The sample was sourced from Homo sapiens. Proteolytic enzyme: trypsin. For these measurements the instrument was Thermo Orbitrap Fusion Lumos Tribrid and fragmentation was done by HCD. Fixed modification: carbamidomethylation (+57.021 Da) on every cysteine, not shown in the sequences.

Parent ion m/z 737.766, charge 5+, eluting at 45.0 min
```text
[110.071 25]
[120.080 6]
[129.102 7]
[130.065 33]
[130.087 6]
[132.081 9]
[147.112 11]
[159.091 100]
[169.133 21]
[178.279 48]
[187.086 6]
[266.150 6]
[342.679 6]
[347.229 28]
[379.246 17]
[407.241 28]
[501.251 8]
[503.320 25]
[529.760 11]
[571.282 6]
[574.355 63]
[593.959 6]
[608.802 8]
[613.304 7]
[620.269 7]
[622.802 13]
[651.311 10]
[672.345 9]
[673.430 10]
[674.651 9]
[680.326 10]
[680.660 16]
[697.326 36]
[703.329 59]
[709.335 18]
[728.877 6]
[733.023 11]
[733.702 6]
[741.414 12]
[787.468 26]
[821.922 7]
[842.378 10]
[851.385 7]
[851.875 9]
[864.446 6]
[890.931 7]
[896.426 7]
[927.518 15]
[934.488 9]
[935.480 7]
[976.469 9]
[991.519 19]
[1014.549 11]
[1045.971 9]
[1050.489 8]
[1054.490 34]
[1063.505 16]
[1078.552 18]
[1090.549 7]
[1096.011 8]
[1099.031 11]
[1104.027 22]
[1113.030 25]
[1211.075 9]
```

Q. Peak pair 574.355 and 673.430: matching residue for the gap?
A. The match is valine (V): gap 99.075, residue mass 99.068.

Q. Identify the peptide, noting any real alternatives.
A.
1. LGVHPLSCHGWVLGEHGDSSVPVWSGM[Oxidation]NVAGVSLK (99%)

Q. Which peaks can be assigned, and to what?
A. 159.091: immonium W; 574.355: y(6)+; 1054.490: b(20)-H2O++; 407.241: b(4)+; 347.229: y(3)+; 787.468: y(8)+; 503.320: y(5)+; 1113.030: b(21)++; 110.071: immonium H; 1104.027: b(21)-H2O++; 991.519: y(10)+; 1078.552: y(11)+; 709.335: b(20)+++; 379.246: a(4)+; 1063.505: b(20)++; 680.660: b(19)+++ iso1; 622.802: b(11)++; 147.112: y(1)+; 529.760: b(10)++; 651.311: b(18)+++; 680.326: b(19)+++; 673.430: y(7)+; 934.488: y(9)+; 976.469: b(18)++; 672.345: b(12)++; 1211.075: b(23)++; 501.251: b(9)++; 129.102: y(1)-H2O+; 821.922: b(15)++; 728.877: b(13)++; 593.959: b(16)+++; 864.446: b(8)+; 130.087: y(1)-NH3+

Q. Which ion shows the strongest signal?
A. That peak, m/z 159.091, is immonium W: the immonium ion of tryptophan.